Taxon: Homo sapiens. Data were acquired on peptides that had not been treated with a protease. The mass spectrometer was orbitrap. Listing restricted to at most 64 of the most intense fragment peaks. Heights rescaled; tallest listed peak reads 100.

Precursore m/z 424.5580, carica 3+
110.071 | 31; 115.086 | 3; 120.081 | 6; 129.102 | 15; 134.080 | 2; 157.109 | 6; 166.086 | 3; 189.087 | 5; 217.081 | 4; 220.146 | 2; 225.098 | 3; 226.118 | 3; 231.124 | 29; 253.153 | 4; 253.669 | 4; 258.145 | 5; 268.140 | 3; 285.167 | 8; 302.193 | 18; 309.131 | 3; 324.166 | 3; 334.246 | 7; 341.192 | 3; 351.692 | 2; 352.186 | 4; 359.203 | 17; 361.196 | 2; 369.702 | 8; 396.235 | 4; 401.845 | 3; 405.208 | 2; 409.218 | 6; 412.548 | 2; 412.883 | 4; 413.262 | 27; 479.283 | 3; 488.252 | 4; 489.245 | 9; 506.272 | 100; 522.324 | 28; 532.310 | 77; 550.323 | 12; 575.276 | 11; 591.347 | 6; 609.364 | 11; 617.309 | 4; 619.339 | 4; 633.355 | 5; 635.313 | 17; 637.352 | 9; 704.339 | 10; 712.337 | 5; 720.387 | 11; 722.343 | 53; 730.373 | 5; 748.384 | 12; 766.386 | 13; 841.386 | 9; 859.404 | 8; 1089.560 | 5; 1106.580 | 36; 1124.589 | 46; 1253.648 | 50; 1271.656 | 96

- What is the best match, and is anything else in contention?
  RQKHSEPSRF
Assignment confidence: 99%

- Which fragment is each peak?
  110.071 [immonium H], 120.081 [immonium F], 134.080 [b2-H2O²⁺], 166.086 [y1], 189.087 [int. SE-CO], 217.081 [int. SE], 225.098 [int. HS], 268.140 [b2-NH3], 285.167 [b2], 341.192 [int. PSR], 396.235 [b3-NH3], 409.218 [y3], 413.262 [b3], 489.245 [y4-NH3], 506.272 [y4], 522.324 [a4], 532.310 [b4-H2O], 550.323 [b4], 617.309 [y5-H2O], 619.339 [b5-H2O], 635.313 [y5], 637.352 [b5], 704.339 [y6-H2O], 722.343 [y6], 748.384 [b6-H2O], 766.386 [b6], 841.386 [y7-H2O], 859.404 [y7], 1089.560 [b9-NH3], 1106.580 [b9], 1271.656 [parent]

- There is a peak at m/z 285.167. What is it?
  m/z 285.167 represents b2, namely the first 2 residues (RQ), charge 1+.

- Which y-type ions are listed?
  y1, y3, y4, y5, y6 and y7.